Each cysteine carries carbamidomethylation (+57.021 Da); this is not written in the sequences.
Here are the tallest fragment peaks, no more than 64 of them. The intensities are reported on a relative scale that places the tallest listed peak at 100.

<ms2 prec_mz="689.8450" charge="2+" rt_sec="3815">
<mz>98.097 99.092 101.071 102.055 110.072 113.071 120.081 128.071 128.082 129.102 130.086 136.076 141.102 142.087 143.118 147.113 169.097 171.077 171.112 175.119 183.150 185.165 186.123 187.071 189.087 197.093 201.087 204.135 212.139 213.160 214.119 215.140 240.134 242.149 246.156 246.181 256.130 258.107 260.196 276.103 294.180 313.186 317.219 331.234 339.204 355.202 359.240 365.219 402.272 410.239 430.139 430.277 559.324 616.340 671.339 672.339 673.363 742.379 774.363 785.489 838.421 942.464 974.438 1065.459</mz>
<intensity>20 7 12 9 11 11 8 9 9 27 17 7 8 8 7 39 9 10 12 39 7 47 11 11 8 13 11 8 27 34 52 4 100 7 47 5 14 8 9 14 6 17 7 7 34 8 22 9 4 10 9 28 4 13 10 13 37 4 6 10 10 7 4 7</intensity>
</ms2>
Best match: QGNM[+15.9949]M[+15.9949]AALQAALK (prob. 90%)
PTMs: oxidation on M4 and oxidation on M5
Monoisotopic mass: 1377.6745 Da
Precursor error: +0.7 ppm
Protein: Actin-related protein 2/3 complex subunit 5 (ARPC5, H0Z0A8)
Protein positions: 48-60
Organism: Taeniopygia guttata
Residues whose order the peaks leave open: Q1-M5, A6-Q9
Peaks accounted for:
147.113 y(1) +K
260.196 y(2) +L
331.234 y(3) +A
402.272 y(4) +A
785.489 y(8)
129.102 y(1)-H2O
130.086 y(1)-NH3
430.139 b(4)-NH3
101.071 a(1)

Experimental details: Sampled organism(s): Taeniopygia guttata. Recorded for this sample: run type: fraction series; extract: RIPA buffer protein extract, SDS-PAGE in-gel tryptic digest. Digestion enzyme: trypsin. Fragmentation: HCD; instrument: Q Exactive.